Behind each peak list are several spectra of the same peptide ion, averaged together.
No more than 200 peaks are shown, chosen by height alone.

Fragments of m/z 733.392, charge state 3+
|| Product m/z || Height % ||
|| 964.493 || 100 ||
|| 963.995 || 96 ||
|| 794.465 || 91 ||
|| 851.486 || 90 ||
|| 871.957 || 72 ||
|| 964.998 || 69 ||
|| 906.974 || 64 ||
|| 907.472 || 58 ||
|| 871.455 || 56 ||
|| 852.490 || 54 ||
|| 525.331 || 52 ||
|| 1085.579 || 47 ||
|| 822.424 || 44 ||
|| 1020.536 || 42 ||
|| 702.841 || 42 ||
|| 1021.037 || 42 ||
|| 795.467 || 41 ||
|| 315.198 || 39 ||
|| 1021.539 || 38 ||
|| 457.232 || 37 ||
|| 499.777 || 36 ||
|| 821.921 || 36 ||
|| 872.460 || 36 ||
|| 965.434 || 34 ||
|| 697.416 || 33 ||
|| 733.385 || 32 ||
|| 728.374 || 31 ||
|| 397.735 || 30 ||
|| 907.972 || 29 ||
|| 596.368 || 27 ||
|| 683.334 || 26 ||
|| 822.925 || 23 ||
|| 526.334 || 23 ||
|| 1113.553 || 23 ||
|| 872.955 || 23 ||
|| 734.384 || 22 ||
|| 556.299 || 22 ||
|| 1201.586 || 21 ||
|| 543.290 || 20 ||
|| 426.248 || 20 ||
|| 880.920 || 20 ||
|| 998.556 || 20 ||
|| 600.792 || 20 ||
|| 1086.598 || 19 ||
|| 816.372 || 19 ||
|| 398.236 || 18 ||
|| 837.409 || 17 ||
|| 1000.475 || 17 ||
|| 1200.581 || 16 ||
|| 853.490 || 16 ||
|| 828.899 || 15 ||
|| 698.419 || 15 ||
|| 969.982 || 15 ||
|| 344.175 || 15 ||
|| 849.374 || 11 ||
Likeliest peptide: SALNAVSGHYISFGPTAPIPAK
Confidence: firm
Could also be: none close
Mods: none | Molecular formula: C101H156N26O29 | Theoretical neutral mass: 2197.1532 Da | Backbone bonds with an ion: 15 of 21
Marked peaks: y(3) (315.20) | y(5) (525.33) | y(6) (596.37) | y(7) (697.42) | y(8) (794.47) | y(8)++ (397.74) | y(9) (851.49) | y(9)++ (426.25) | y(10) (998.56) | y(10)++ (499.78) | y(11) (1085.58) | y(11)++ (543.29) | y(16)++ (821.92) | y(17)++ (871.46) | y(18)++ (906.97) | y(19)++ (964.00) | y(20)++ (1020.54) | b(5) (457.23) | b(6) (556.30) | b(9) (837.41) | b(10) (1000.48) | b(11) (1113.55) | b(12) (1200.58) | b(12)++ (600.79) | b(14)++ (702.84) | b(8)-NH3 (683.33) | b(17)-NH3++ (828.90) | prec+++ (733.39) | int(LNAV) (398.24) | y(5) isotope (526.33) | y(7) isotope (698.42) | y(8) isotope (795.47) | y(16)++ isotope (822.42) | y(16)++ 2nd isotope (822.93) | y(9) isotope (852.49) | y(9) 2nd isotope (853.49) | y(17)++ isotope (871.96) | y(17)++ 2nd isotope (872.46) | y(17)++ 3rd isotope (872.96) | y(18)++ isotope (907.47) | y(18)++ 2nd isotope (907.97) | y(19)++ isotope (964.49) | y(19)++ 2nd isotope (965.00) | y(20)++ isotope (1021.04) | y(20)++ 2nd isotope (1021.54) | y(11) isotope (1086.60) | b(12) isotope (1201.59)

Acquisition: Species of origin: Zea mays. Peptide fragmentation: CID.